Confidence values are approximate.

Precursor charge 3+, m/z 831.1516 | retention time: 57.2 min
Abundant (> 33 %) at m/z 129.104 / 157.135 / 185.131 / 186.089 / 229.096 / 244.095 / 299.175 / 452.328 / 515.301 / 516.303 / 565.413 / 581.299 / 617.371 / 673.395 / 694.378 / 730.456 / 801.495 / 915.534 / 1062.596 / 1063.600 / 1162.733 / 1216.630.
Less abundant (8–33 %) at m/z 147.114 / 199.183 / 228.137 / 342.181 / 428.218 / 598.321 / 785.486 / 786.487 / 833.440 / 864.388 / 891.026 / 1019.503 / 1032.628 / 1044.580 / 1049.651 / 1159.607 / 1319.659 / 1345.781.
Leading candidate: LANEGLIKPILLGN(deam)ENAINATAIK (98%)
Modified residues: deamidation on N14
Chemical formula: C111H191N29O35
Calculated mass: 2490.4057 Da
Precursor mass error: +10.9 ppm
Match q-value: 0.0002
From protein: Phosphate acetyltransferase (pta, A0A9Q3XW24)
Precursor neutral mass: 2490.433 Da
Order not shown by the fragments: L1-A2, G5-L6, K8-I10, N19-I23
Labelled peaks: 129.104 [y1-H2O] | 147.114 [y1] | 157.135 [a2] | 185.131 [b2] | 186.089 [AN internal] | 228.137 [IN internal] | 244.095 [NE internal] | 299.175 [b3] | 428.218 [b4] | 452.328 [LIKP internal] | 581.299 [b6-NH3] | 598.321 [b6] | 617.371 [y6] | 694.378 [b7-NH3] | 730.456 [y7] | 801.495 [y8] | 891.026 [y17^2] | 915.534 [y9] | 1032.628 [b10-NH3] | 1044.580 [y10] | 1049.651 [b10] | 1159.607 [y11] | 1162.733 [b11] | 1216.630 [y12]

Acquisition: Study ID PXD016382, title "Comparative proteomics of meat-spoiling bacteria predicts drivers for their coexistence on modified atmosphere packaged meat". Recorded for this sample: material: bacterial cells; medium: meat simulation medium; time: exponential growth phase. Digestion: trypsin. The measurements used Q Exactive HF-X as the mass spectrometer and HCD for fragmentation.